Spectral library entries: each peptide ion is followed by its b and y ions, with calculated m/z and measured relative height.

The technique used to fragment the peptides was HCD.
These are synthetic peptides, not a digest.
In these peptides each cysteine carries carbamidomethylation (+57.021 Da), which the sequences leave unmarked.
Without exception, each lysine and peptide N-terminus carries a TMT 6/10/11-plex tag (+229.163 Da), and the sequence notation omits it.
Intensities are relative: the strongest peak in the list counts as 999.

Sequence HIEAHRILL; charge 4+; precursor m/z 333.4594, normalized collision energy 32
132.10(140) [y1]
184.12(170) [b1^2+]
240.66(40) [b2^2+]
245.19(30) [y2]
273.16(30) [b5^3+]
305.18(180) [b3^2+]
325.19(729) [b6^3+]
326.22(10) [y5^2+]
340.70(30) [b4^2+]
362.88(40) [b7^3+]
367.23(999) [b1]
409.23(40) [b5^2+]
480.31(120) [b2]
487.28(330) [b6^2+]
514.37(40) [y4]
543.82(20) [b7^2+]
609.36(110) [b3]
651.43(10) [y5]
680.39(70) [b4]
722.47(10) [y6]
817.45(20) [b5]
851.51(10) [y7]

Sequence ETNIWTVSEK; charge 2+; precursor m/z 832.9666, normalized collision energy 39
359.21(599) [b1]
376.28(629) [y1]
460.26(290) [b2]
505.32(210) [y2]
546.32(200) [y7^2+]
574.30(999) [b3]
592.35(579) [y3]
687.39(579) [b4]
691.42(240) [y4]
792.47(330) [y5]
873.47(220) [b5]
974.51(180) [b6]
978.55(280) [y6]
1073.58(60) [b7]
1091.63(40) [y7]
1160.61(30) [b8]
1205.67(20) [y8]
1289.66(20) [b9]
1306.72(40) [y9]

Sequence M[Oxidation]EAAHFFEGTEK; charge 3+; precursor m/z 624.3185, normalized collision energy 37
376.28(440) [y1]
377.21(20) [b1]
393.19(809) [b5^2+]
466.73(190) [b6^2+]
505.32(250) [y2]
506.25(100) [b2]
540.26(40) [b7^2+]
577.29(250) [b3]
604.78(40) [b8^2+]
606.37(200) [y3]
612.32(30) [y8^2+]
648.32(999) [b4]
663.39(869) [y4]
785.38(170) [b5]
792.43(549) [y5]
932.45(10) [b6]
939.50(539) [y6]
1086.57(170) [y7]